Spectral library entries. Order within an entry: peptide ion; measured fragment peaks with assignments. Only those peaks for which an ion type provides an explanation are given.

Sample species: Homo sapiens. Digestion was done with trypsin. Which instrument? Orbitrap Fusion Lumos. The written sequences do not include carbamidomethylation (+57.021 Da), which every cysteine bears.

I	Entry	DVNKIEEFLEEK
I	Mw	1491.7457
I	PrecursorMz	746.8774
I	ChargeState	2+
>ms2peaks
1278.644   21 (y10+)
1164.606   23 (y9+)
1036.516   100 (y8+)
975.481   24 (b8+)
923.430   94 (y7+)
828.411   13 (b7+)
794.394   24 (y6+)
738.869   27 (p-NH3++ 13C)
738.370   18 (p-NH3++)
699.368   13 (b6+)
665.355   22 (y5+)
640.329   23 (y10++ 13C)
639.830   22 (y10++)
582.809   14 (y9++)
570.324   23 (b5+)
553.303   16 (b5-NH3+)
552.316   14 (b5-H2O+)
518.281   20 (y4+)
457.239   14 (b4+)
405.199   27 (y3+)
387.187   35 (y3-H2O+)
356.230   13 (int NKI)
329.144   23 (b3+)
276.155   34 (y2+)
258.145   46 (y2-H2O+)
243.143   44 (int NK)
215.102   33 (b2+)
187.107   96 (a2+)
147.112   38 (y1+)
130.086   29 (y1-NH3+)
129.102   75 (y1-H2O+)
Reliability: high